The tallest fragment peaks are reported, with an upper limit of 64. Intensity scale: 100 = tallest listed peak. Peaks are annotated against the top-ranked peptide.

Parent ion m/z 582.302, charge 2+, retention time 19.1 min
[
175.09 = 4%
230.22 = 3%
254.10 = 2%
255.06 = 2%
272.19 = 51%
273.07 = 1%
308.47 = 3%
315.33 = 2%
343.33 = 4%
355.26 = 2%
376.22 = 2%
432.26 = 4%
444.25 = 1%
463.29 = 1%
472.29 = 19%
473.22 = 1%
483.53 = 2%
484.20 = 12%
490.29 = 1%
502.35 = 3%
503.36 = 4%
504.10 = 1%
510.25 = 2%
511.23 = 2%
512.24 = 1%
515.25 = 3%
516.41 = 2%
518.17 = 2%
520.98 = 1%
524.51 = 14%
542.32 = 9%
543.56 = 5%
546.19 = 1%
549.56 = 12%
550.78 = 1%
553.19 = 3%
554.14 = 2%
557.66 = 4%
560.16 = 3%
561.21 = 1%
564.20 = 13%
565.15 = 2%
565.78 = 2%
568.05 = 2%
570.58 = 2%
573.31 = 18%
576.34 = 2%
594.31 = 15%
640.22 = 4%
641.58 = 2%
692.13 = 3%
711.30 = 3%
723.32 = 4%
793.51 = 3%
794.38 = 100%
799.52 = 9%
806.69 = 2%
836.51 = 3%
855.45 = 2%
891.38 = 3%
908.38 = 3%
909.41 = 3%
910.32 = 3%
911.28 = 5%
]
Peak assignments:
ion	m/z
y_1	175.09
y_2	272.19
b_1	343.33
b_2	472.29
b_4	640.22
b_5	711.30
y_2-NH3	255.06
y_3-H3PO4	355.26
y_6-H3PO4	594.31
y_7-H3PO4	723.32
b_6-H3PO4	794.38
b_7-H3PO4	891.38
prec-H2O²⁺	573.31
b_2 13C	473.22
Possible identities:
1. (+229.16)-LEPAAT(+79.97)PR, 0.99
Chemical formula: C45[13C]4H84N12[15N]O17P; Backbone bonds with an ion: 6 of 7; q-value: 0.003; Source protein: Zinc finger protein 446 (ZNF446, Q9NWS9); Position in protein: 322-329; Measured neutral mass: 1162.589 Da

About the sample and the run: The material is from Homo sapiens. Conditions of this sample: strain: HEK293T; material: cells; extract: phosphopeptide enrichment (Fe-NTA); fraction: 3. The digesting enzyme was trypsin. Fragment spectra were generated by CID and measured on Orbitrap Fusion Lumos. Fragment tolerance: 0.5 m/z.